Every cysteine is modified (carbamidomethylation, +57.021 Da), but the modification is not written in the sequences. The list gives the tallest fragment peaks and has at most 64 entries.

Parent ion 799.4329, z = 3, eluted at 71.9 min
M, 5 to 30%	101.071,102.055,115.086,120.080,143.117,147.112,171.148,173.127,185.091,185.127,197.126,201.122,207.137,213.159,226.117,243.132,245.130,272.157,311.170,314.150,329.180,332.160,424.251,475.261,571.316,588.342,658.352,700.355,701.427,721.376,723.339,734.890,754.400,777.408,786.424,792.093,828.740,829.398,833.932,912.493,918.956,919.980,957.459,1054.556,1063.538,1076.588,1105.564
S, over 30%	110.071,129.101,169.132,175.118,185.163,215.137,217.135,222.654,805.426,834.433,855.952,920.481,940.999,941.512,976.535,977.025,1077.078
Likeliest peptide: LMSLAGITPQVTPVRSGEAELAR [probable]
Matched intensity: 32%; Source protein: DEAD-box RNA helicase (SCO3732, Q9L0X2); Taxon: Streptomyces coelicolor; Measured neutral mass: 2395.277 Da; Residues the ladder does not order: L1-M2, P9-A22
Matched peaks: y(1)+ +R 175.118; y(15)++ 805.426; y(16)++ +T 855.952; y(17)++ +I 912.493; y(18)++ +G 940.999; y(19)++ +A 976.535; y(21)++ +SL 1076.588; b(2)+ +LM 245.130; b(3)+ +S 332.160; b(3)-H2O+ 314.150; a(2)+ 217.135; internal-SLA 272.157; internal-QVT-H2O 311.170; internal-QVT 329.180; immonium Q 101.071; immonium E 102.055

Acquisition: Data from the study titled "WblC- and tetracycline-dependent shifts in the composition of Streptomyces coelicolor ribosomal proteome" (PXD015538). Origin (species): Streptomyces coelicolor A3(2). Conditions of this sample: strain: A3(2); material: 70S ribosome fraction; genotype: wblC deletion mutant; treatment: tetracycline; dose: 0.25 µg/ml; time: 2 h. Enzyme: trypsin. Instrument = Q Exactive; fragmentation = HCD.